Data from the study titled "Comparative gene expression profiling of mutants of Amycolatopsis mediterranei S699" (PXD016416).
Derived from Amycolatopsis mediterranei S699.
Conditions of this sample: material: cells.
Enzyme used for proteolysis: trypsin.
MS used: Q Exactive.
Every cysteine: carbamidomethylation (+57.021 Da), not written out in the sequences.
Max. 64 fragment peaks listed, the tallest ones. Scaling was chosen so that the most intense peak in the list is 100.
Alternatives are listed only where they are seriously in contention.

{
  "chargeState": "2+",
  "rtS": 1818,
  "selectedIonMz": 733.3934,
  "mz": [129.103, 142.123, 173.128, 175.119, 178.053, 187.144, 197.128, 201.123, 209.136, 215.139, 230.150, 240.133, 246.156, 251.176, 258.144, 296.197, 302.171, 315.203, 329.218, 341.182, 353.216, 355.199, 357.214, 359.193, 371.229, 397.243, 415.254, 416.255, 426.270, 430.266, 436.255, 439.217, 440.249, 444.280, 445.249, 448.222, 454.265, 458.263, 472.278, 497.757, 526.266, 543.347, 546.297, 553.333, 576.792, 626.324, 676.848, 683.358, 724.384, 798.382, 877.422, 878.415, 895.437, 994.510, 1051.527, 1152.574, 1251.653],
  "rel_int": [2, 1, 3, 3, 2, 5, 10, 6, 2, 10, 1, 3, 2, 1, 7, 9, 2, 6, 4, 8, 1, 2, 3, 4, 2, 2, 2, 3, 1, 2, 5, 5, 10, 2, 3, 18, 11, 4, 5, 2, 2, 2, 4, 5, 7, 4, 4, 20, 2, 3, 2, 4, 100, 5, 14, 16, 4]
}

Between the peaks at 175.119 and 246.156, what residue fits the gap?
The separation is 71.037, consistent with alanine (A) at residue mass 71.037.

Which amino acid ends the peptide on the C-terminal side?
Arginine, symbol R.

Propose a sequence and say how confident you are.
ITVTGVPDHTGAAAR
Match confidence: 0.99

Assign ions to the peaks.
* 895.437 = y9
* 683.358 = y7
* 448.222 = y9²⁺
* 1152.574 = y12
* 1051.527 = y11
* 454.265 = b5-H2O
* 215.139 = b2
* 197.128 = b2-H2O
* 296.197 = b3-H2O
* 258.144 = internal VTG
* 576.792 = y12²⁺
* 201.123 = internal TV
* 553.333 = b6-H2O
* 187.144 = a2
* 439.217 = y9-H2O²⁺
* 994.510 = y10
* 472.278 = b5
* 1251.653 = y13
* 626.324 = y13²⁺
* 359.193 = internal TVTG
* 546.297 = y6
* 878.415 = y9-NH3
* 676.848 = y14²⁺
* 175.119 = y1
* 240.133 = internal VTG-H2O
* 445.249 = y5
* 357.214 = internal VTGV
* 173.128 = internal TV-CO
* 798.382 = y8
* 497.757 = y10²⁺
* 302.171 = internal TVT
* 877.422 = y9-H2O
* 355.199 = internal TGVP
* 397.243 = b4-H2O
* 526.266 = y11²⁺
* 444.280 = a5
* 415.254 = b4
* 246.156 = y2
* 724.384 = precursor-H2O²⁺

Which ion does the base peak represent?
The annotation at m/z 895.437 is y9, which stands for the last 9 residues (PDHTGAAAR), charge 1+.

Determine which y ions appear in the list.
y1, y2, y5, y6, y7, y8, y9, y10, y11, y12, y13 and y14.

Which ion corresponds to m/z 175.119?
That's y1 at m/z 175.119, in other words the last residue (R), charge 1+.